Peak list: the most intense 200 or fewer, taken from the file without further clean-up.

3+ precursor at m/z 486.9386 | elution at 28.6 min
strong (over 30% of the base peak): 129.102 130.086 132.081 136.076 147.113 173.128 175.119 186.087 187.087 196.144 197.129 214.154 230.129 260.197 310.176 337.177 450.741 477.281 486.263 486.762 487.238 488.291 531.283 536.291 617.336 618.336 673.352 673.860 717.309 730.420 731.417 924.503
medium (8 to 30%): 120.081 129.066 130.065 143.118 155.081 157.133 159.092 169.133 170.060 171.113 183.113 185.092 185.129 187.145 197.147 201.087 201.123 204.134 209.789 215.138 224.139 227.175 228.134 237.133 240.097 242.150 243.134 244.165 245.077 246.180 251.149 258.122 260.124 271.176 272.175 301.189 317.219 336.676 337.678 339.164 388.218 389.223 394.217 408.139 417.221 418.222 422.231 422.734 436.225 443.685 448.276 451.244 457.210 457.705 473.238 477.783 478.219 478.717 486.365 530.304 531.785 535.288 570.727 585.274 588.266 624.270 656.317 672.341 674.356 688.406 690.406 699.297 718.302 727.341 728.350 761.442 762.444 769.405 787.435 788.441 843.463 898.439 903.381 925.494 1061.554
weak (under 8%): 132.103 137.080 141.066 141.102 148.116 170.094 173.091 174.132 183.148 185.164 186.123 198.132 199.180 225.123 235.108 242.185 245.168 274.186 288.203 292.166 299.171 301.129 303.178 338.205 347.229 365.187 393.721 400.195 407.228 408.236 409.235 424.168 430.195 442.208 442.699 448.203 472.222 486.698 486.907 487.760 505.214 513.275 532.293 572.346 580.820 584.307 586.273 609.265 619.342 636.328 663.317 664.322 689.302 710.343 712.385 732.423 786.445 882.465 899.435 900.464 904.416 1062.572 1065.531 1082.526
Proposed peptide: IGQVHYALETTVK
Estimated probability: 0.99
Other candidates: none
PTMs: none; Calculated monoisotopic mass: 1457.7878 Da; Error: +4.2 ppm; Intensity explained: 20%; Observed mass: 1457.794 Da; Residues whose order the peaks leave open: L8-E9
Fragment matches:
  147.113 y1
  246.180 y2
  347.229 y3
  448.276 y4
  690.406 y6
  761.442 y7
  924.503 y8
  1061.554 y9
  531.283 y9^2+
  580.820 y10^2+
  673.352 y12^2+
  171.113 b2
  299.171 b3
  769.405 b7
  129.102 y1-H2O
  130.086 y1-NH3
  636.328 y11-NH3^2+
  143.118 a2
  271.176 a3
  136.076 immonium Y
  137.080 immonium Y isotope
  148.116 y1 isotope
  531.785 y9^2+ isotope
  673.860 y12^2+ isotope
  674.356 y12^2+ 2nd isotope
  762.444 y7 isotope
Looks chimeric with: AWEDYYK (2+), giving b2 258.122, y2 310.176, y3 473.238, y4 588.266, y5 717.309, y6 903.381

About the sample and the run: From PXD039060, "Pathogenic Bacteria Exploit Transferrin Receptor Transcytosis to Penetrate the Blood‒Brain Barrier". Sample origin: Homo sapiens. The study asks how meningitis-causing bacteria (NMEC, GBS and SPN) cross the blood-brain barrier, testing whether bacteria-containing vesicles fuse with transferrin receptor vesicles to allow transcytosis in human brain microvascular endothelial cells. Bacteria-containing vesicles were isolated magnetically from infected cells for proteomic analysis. The sample: strain: HBMEC (human brain microvascular endothelial cells). Digested with trypsin. Fragment spectra were generated by HCD and measured on Q Exactive HF.